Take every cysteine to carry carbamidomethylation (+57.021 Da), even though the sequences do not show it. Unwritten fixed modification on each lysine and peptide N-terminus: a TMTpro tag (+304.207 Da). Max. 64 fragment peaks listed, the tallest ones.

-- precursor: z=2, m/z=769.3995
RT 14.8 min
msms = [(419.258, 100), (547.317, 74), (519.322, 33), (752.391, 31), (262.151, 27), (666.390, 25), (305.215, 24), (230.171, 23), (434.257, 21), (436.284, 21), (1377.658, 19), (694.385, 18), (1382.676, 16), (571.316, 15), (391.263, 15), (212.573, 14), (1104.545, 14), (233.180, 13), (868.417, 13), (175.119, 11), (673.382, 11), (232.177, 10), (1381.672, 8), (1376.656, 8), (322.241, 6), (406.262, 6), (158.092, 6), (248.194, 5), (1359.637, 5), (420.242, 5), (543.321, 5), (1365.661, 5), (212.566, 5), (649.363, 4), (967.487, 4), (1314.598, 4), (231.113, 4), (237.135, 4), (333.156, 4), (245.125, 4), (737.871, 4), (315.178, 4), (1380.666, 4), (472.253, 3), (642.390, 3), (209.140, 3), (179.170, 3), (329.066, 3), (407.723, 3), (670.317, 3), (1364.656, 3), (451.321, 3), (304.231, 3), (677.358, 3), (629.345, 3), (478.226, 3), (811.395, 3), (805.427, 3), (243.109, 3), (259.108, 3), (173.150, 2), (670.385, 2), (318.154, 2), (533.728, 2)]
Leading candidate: EHVGSFVSESR - 99%
Elemental formula: C60[13C]7H105N17[15N]2O22; Monoisotopic mass: 1536.7857 Da; Mass error: -0.8 ppm; Bonds covered: 8 of 10; Organism: Rattus norvegicus; Neutral mass: 1536.784 Da; Residues the ladder does not order: F6-V7, S8-E9
Fragment matches:
y1-NH3 158.092
y1 175.119
y2-NH3 245.125
y2 262.151
intact tag 305.215
a1 406.262
b5++ 407.723
b1 434.257
b6-H2O++ 472.253
y4 478.226
a2 543.321
b2 571.316
a3 642.390
b3 670.385
y7 811.395
y8 868.417
y9 967.487
y10 1104.545

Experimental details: Taxonomy: Rattus norvegicus. The sample: material: whole brain. Digestion was done with trypsin. Instrument = Orbitrap Fusion; fragmentation = HCD.